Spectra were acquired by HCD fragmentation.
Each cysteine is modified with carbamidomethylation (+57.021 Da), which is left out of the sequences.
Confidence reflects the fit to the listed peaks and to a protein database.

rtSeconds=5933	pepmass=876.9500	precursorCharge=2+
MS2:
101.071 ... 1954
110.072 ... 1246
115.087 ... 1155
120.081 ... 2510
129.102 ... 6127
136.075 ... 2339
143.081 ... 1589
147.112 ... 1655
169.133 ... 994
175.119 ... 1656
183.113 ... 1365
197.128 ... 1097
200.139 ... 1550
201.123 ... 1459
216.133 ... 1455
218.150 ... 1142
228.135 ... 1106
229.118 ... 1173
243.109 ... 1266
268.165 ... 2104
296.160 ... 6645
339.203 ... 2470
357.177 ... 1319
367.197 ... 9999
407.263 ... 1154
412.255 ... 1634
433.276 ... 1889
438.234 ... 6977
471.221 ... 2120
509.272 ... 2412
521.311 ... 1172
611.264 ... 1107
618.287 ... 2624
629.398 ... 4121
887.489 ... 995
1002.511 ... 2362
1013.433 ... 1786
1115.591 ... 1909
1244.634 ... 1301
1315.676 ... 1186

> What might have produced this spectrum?
[Gln->pyro-Glu]-QLAAAAEIDEEPVSKAK [strong, 90%]

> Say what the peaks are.
101.071  Q immonium
115.087  internal-AA-CO
129.102  y1-H2O
143.081  internal-AA
147.112  y1
197.128  a2
200.139  y2-H2O
201.123  y2-NH3
216.133  internal-SK
218.150  y2
229.118  internal-ID
268.165  a3
296.160  b3
339.203  a4
367.197  b4
412.255  internal-PVSK
433.276  y4
438.234  b5
509.272  b6
629.398  y6
887.489  y8
1002.511  y9
1115.591  y10
1244.634  y11
1315.676  y12

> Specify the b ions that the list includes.
b3, b4, b5 and b6.

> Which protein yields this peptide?
Nascent polypeptide-associated complex subunit alpha (NACA, Q13765), residues 52 to 68.

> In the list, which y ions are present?
y1, y2, y4, y6, y8, y9, y10, y11 and y12.